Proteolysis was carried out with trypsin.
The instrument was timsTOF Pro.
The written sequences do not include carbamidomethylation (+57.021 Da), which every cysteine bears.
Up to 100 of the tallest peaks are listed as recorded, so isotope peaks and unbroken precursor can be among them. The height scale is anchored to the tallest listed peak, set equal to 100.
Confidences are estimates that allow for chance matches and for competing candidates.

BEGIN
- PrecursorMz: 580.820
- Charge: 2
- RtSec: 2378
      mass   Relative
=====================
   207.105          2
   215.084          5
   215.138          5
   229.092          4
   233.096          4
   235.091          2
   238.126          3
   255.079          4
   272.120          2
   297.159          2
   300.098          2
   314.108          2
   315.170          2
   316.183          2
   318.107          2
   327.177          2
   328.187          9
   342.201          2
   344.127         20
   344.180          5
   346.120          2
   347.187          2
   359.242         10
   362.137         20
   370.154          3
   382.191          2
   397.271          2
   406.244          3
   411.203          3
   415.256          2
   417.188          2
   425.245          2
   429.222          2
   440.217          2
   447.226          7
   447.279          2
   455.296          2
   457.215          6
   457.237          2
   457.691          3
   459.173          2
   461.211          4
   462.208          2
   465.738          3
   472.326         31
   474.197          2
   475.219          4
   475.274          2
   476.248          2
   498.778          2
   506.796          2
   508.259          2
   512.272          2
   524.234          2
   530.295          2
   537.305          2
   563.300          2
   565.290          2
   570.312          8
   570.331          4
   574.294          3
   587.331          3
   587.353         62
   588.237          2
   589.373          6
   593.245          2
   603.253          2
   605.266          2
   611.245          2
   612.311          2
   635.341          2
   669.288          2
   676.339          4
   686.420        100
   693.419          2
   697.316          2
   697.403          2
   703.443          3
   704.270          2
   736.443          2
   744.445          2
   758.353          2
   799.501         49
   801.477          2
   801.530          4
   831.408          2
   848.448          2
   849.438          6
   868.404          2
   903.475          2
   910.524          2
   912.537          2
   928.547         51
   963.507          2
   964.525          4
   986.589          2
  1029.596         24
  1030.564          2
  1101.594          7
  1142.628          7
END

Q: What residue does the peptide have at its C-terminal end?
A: Arginine, symbol R.

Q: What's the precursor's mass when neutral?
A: (m/z − 1.00728) × 2 = 1159.625 Da.

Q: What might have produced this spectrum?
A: MTEIVDIIAR
Confidence: firm
Not ruled out: none close

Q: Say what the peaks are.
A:
359.24 y3
472.33 y4
587.35 y5
686.42 y6
799.50 y7
928.55 y8
1029.60 y9
233.10 b2
362.14 b3
475.22 b4
574.29 b5
455.30 y4-NH3
570.33 y5-NH3
215.08 b2-H2O
344.13 b3-H2O
457.22 b4-H2O
447.23 a4
328.19 int IVD
342.20 int EIV
344.18 int TEI

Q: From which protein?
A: Enolase (eno, B8GW68), residues 1 to 10.

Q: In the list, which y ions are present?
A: y3, y4, y5, y6, y7, y8 and y9.